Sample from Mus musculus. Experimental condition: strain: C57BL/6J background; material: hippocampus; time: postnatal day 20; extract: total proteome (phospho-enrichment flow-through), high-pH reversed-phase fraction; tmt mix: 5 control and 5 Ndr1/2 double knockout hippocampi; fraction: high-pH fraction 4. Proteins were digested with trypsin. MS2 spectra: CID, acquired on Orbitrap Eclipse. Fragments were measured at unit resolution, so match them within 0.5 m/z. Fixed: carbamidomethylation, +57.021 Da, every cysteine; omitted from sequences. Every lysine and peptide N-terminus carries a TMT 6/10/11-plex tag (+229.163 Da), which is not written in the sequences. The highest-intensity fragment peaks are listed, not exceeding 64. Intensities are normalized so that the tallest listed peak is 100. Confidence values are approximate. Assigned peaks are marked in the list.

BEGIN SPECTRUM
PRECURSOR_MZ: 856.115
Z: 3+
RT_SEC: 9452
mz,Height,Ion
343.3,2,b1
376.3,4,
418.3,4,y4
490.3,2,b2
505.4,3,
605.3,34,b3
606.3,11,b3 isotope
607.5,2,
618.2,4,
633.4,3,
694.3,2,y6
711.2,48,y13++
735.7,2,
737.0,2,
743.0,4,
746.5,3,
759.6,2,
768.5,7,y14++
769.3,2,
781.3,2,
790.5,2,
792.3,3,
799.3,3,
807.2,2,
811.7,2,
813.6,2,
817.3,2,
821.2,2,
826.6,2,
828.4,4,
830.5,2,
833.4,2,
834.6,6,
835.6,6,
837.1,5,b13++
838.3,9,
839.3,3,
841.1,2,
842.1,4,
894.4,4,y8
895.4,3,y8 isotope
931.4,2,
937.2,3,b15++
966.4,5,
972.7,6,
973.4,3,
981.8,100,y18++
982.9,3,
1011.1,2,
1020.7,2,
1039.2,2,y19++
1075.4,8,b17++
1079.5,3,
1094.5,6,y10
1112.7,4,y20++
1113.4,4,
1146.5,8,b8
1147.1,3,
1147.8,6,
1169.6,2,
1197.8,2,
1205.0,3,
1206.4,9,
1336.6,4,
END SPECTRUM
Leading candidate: LFDPSLEDIGRAESIFEATAR
Confidence: almost certain
Formula: C111[13C]4H181N28[15N]O37; Monoisotopic mass: 2565.3278 Da; Matched intensity: 63%; From protein: GTP-binding protein 8 (Gtpbp8, Q9CY28); Location: 71-91; Organism: Mus musculus; Neutral mass: 2565.323 Da